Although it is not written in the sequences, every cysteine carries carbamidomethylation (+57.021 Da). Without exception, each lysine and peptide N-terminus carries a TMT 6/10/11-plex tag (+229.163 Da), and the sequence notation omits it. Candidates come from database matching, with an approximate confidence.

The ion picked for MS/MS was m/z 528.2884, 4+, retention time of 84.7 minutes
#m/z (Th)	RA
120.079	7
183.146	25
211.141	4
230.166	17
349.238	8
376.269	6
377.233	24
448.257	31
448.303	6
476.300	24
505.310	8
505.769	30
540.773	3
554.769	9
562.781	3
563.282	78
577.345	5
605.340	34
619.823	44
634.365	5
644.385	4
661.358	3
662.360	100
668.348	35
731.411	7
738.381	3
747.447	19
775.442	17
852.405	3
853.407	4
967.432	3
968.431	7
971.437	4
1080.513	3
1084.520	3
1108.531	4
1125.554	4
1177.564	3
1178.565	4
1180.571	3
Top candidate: FVEGLPIN(+0.98)DFSREK (prob. 99%)
PTMs: deamidation on N8
Formula: C91[13C]8H154N20[15N]2O28
Monoisotopic mass: 2109.1512 Da
Error: -12.6 ppm
Share of listed intensity explained: 92%
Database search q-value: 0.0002
Species: Mus musculus
Order not fixed by the main ion series: F10-R12
Matched peaks:
- immonium F, 120.079
- internal LP-CO, 183.146
- internal LP, 211.141
- whole tag, 230.166
- a1+, 349.238
- y1+, 376.269
- b1+, 377.233
- y5++, 448.257
- a2+, 448.303
- b2+, 476.300
- y2+, 505.310
- y6++, 505.769
- y7-NH3++, 554.769
- y7++, 563.282
- a3+, 577.345
- b3+, 605.340
- y8++, 619.823
- a4+, 634.365
- y3-NH3+, 644.385
- b4+, 662.360
- y9++, 668.348
- y4-NH3+, 731.411
- a5+, 747.447
- b5+, 775.442
- y7-NH3+, 1108.531
- y7+, 1125.554

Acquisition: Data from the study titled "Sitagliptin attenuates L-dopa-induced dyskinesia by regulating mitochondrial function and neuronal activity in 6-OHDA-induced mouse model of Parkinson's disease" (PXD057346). Taxon: Mus musculus. Recorded for this sample: run type: fraction series; material: striatum; mixed conditions: vehicle + L-dopa and sitagliptin + L-dopa; fraction: fraction 01. The protease here was trypsin. Mass spectrometer: Orbitrap Exploris 240. Fragmentation method: HCD.